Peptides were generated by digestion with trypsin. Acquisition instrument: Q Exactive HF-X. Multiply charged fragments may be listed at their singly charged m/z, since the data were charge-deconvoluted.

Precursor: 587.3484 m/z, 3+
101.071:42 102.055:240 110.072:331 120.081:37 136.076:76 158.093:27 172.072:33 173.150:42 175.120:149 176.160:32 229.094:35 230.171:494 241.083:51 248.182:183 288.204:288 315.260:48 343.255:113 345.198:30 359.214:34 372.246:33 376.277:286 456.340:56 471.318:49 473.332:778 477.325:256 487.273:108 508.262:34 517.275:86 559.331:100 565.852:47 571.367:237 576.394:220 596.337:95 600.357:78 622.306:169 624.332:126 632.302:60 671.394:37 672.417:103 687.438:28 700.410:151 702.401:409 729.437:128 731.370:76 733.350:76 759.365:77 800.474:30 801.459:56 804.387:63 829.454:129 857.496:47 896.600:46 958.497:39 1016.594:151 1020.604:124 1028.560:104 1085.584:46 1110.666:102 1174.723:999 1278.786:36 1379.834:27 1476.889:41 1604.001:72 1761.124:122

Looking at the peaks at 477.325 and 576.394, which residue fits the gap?
The spacing of 99.069 matches valine (V), whose residue mass is 99.068.

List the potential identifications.
- [+229.1629]-ISELGAGNGGVVTK[+229.1629]	secure

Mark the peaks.
102.055 [imm E]; 230.171 [whole tag]; 315.260 [a1]; 343.255 [b1]; 376.277 [y1]; 477.325 [y2]; 559.331 [b3]; 576.394 [y3]; 672.417 [b4]; 729.437 [b5]; 800.474 [b6]; 857.496 [b7]; 1028.560 [b9]; 1085.584 [b10]

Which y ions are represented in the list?
y1, y2 and y3.

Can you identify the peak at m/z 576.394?
m/z 576.394 is y3: the last 3 residues (VTK), charge 1+.

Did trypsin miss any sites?
No site was missed.